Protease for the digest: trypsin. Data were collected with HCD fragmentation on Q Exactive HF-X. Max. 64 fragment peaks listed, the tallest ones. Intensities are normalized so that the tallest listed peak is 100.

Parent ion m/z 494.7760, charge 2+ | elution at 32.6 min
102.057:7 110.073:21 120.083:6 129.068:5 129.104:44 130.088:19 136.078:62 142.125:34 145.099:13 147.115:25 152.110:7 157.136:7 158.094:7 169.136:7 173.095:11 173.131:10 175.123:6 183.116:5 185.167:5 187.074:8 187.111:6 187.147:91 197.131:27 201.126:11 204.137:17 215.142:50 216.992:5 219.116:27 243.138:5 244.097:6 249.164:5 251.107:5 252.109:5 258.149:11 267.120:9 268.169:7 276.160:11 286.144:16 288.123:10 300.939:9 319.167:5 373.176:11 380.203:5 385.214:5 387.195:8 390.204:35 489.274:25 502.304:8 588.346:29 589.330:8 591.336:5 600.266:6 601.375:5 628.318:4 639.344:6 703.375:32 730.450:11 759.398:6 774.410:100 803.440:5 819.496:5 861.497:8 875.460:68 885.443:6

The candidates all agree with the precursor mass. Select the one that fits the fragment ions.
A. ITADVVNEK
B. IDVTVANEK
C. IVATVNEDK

(A)
Ion types: b and y; matched: 9 for A, 4 for B and 2 for C.

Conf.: 0.99
Interpreted peaks: 102.057 [E immonium], 129.104 [y1-H2O], 130.088 [y1-NH3], 145.099 [int(TA-CO)], 147.115 [y1], 173.095 [int(TA)], 187.074 [int(AD)], 187.147 [a2], 197.131 [b2-H2O], 215.142 [b2], 244.097 [int(NE)], 258.149 [y2-H2O], 268.169 [b3-H2O], 276.160 [y2], 286.144 [int(ADV)], 288.123 [int(TAD)], 373.176 [y3-NH3], 385.214 [int(ADVV)], 387.195 [int(TADV)], 390.204 [y3], 489.274 [y4], 588.346 [y5], 703.375 [y6], 774.410 [y7], 875.460 [y8]